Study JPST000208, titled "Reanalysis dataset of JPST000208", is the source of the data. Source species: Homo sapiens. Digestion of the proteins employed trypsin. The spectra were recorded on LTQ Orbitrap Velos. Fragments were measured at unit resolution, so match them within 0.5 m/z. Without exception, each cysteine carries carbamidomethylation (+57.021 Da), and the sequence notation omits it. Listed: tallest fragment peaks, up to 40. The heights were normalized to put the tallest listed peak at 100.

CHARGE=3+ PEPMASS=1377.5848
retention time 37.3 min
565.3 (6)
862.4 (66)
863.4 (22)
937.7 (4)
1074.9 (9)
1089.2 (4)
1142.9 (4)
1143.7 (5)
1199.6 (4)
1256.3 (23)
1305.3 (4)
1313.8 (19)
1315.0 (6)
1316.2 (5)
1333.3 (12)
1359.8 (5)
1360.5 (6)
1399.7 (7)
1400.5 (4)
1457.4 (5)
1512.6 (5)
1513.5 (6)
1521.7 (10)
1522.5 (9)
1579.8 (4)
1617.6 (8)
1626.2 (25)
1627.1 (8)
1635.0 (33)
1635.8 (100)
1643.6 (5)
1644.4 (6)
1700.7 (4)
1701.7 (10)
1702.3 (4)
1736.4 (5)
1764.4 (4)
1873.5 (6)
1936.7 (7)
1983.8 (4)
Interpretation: SVTVVEDDEDEDGDDLLHHHHGSHCSSSGDPAEYNLR
Posterior probability: 0.90
Monoisotopic mass: 4129.7216 Da; Bond coverage: 14 of 36; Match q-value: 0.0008; From protein: Prelamin-A/C (LMNA, P02545); Protein positions: 546-582; Organism: Homo sapiens; Observed mass: 4129.733 Da; Residues the ladder does not order: S1-D7, E9-D10, G13-D14, G22-D30, P31-E33, Y34-R37
Fragment assignments:
565.3: y4
862.4: y7
863.4: y7 M+1
1074.9: y19++
1089.2: b10
1142.9: y20++
1199.6: y21++
1256.3: y22++
1313.8: y23++
1333.3: b12
1399.7: y25++
1457.4: y26++
1512.6: y27-H2O++
1521.7: y27++
1626.2: b30-H2O++
1635.0: b30++
1643.6: y29++
1701.7: y30++
1736.4: y16
1873.5: y17
1983.8: b18